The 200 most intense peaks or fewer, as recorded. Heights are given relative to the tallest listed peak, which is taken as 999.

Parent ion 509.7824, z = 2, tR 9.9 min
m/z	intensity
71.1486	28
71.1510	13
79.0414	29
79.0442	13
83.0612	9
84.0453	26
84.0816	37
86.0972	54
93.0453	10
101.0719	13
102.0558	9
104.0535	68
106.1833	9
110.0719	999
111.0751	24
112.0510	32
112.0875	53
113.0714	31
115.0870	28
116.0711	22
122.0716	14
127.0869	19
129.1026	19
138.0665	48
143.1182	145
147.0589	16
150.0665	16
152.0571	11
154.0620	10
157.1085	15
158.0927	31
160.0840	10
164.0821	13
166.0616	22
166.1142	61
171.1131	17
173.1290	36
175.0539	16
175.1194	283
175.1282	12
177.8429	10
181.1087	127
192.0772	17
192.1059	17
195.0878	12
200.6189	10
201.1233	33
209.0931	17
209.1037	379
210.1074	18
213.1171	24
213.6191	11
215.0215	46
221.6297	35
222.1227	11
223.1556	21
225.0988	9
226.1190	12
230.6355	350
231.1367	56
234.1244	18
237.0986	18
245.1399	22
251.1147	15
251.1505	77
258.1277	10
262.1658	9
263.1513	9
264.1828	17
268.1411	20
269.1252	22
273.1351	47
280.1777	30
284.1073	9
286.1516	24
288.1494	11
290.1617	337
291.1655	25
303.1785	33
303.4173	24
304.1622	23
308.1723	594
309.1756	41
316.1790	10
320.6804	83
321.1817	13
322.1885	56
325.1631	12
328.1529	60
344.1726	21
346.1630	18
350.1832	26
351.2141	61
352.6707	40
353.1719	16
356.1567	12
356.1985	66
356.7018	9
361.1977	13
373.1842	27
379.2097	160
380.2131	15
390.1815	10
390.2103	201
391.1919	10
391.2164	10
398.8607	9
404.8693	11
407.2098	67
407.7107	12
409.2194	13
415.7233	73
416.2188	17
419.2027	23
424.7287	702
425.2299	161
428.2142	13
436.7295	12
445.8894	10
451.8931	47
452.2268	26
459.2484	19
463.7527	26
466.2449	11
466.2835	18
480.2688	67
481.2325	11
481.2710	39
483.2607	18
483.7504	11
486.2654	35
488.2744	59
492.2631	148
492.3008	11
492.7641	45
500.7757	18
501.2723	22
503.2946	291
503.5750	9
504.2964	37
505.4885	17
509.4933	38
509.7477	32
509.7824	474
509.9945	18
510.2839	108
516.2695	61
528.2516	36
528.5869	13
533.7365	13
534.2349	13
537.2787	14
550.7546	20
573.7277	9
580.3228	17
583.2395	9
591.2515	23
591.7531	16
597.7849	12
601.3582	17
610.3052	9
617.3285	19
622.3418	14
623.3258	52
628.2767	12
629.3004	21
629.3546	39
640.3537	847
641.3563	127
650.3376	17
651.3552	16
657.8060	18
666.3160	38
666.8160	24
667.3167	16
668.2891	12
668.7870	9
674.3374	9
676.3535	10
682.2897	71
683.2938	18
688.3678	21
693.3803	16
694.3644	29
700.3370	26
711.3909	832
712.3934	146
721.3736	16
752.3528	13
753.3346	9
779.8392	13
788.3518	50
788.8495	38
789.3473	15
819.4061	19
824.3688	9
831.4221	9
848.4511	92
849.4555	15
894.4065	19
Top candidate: GLHAHLSQR (prob. 0.99)
Modifications: none
Molecular formula: C43H71N17O12
Monoisotopic mass: 1017.5468 Da
Precursor mass error: +3.4 ppm
Cleavages seen: 7 of 8
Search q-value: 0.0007
Source protein: 3-dehydroquinate dehydratase (aroQ, A0A0S4KWZ7)
Position in protein: 138-146
Measured neutral mass: 1017.550 Da
What each peak is: 175.1194 -> y1, 303.1785 -> y2, 390.2103 -> y3, 503.2946 -> y4, 640.3537 -> y5, 320.6804 -> y5²⁺, 711.3909 -> y6, 356.1985 -> y6²⁺, 848.4511 -> y7, 424.7287 -> y7²⁺, 171.1131 -> b2, 308.1723 -> b3, 379.2097 -> b4, 516.2695 -> b5, 629.3546 -> b6, 157.1085 -> y1-H2O, 158.0927 -> y1-NH3, 286.1516 -> y2-NH3, 373.1842 -> y3-NH3, 486.2654 -> y4-NH3, 622.3418 -> y5-H2O, 623.3258 -> y5-NH3, 693.3803 -> y6-H2O, 694.3644 -> y6-NH3, 831.4221 -> y7-NH3, 415.7233 -> y7-H2O²⁺, 416.2188 -> y7-NH3²⁺, 290.1617 -> b3-H2O, 361.1977 -> b4-H2O, 143.1182 -> a2, 280.1777 -> a3, 351.2141 -> a4, 488.2744 -> a5, 601.3582 -> a6, 500.7757 -> precursor-H2O²⁺, 501.2723 -> precursor-NH3²⁺, 509.7824 -> precursor²⁺, 173.1290 -> internal LS-CO, 181.1087 -> internal HA-CO, 201.1233 -> internal LS, 209.1037 -> internal HA, 223.1556 -> internal LH-CO, 251.1505 -> internal LH, 322.1885 -> internal LHA, 346.1630 -> internal HAH, 409.2194 -> internal AHLS, 459.2484 -> internal LHAH, 466.2449 -> internal HLSQ, 84.0453 -> imm Q-NH3, 86.0972 -> imm L/I, 101.0719 -> imm Q, 110.0719 -> imm H, 112.0875 -> imm R-NH3, 111.0751 -> imm H iso1, 210.1074 -> internal HA iso1, 291.1655 -> b3-H2O iso1, 309.1756 -> b3 iso1, 321.1817 -> y5²⁺ iso1, 356.7018 -> y6²⁺ iso1, 380.2131 -> b4 iso1, 391.2164 -> y3 iso1, 425.2299 -> y7²⁺ iso1, 504.2964 -> y4 iso1, 510.2839 -> precursor²⁺ iso1, 641.3563 -> y5 iso1, 712.3934 -> y6 iso1, 849.4555 -> y7 iso1

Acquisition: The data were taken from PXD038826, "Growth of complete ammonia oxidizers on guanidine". Species of origin: Candidatus Nitrospira inopinata. The peptides result from digestion with trypsin. Acquisition details: instrument Q Exactive HF, fragmentation HCD.